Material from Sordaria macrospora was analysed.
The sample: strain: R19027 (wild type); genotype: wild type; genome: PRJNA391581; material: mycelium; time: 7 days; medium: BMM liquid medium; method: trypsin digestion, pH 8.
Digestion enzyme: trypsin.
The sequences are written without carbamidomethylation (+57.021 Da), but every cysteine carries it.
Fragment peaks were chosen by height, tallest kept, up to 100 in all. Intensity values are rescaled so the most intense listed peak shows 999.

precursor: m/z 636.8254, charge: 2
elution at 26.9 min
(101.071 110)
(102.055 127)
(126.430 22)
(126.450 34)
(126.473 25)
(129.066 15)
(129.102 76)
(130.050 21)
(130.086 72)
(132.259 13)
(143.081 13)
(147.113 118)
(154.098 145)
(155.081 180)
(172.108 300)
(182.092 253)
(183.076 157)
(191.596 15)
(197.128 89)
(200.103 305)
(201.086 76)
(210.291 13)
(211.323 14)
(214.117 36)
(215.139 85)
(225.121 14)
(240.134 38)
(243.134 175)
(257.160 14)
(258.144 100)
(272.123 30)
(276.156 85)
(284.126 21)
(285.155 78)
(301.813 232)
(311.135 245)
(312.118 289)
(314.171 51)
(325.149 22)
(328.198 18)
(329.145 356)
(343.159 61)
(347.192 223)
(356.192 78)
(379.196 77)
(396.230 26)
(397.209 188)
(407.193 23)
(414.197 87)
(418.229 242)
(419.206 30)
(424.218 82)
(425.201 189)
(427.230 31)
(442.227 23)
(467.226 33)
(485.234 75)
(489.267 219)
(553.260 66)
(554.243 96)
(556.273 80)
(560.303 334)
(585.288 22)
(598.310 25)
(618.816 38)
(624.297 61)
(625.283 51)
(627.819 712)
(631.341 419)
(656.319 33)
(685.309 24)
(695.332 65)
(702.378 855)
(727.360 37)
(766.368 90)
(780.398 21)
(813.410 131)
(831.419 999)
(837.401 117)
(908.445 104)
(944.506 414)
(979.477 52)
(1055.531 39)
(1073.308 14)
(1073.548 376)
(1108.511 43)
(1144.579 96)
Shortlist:
1. QAEIEAAAAAAEK: confident
Molecular formula: C53H89N15O21
Error: +0.4 ppm
Bonds covered: 12 of 12
Protein match: OTU domain-containing protein (SMACR_08372, A0A8S8ZPL2)
Residues: 136-148
Protein's organism: Sordaria macrospora
Measured neutral mass: 1271.636 Da
Peak identities:
  101.071 a1
  102.055 Imm-E
  129.102 y1-H2O
  130.086 y1-NH3
  143.081 internal AA
  147.113 y1
  172.108 a2
  182.092 b2-H2O
  183.076 b2-NH3
  200.103 b2
  201.086 internal AE
  214.117 internal AAA
  215.139 internal EI-CO
  225.121 internal EI-H2O
  243.134 internal EI
  258.144 y2-H2O
  272.123 internal EAA
  276.156 y2
  285.155 internal AAAA
  311.135 b3-H2O
  312.118 b3-NH3
  314.171 internal AEI
  329.145 b3
  343.159 internal EAAA
  347.192 y3
  418.229 y4
  424.218 b4-H2O
  425.201 b4-NH3
  442.227 b4
  489.267 y5
  553.260 b5-H2O
  554.243 b5-NH3
  560.303 y6
  624.297 b6-H2O
  625.283 b6-NH3
  627.819 p-H2O++
  631.341 y7
  695.332 b7-H2O
  702.378 y8
  766.368 b8-H2O
  813.410 y9-H2O
  831.419 y9
  837.401 b9-H2O
  908.445 b10-H2O
  944.506 y10
  979.477 b11-H2O
  1055.531 y11-H2O
  1073.548 y11
  1144.579 y12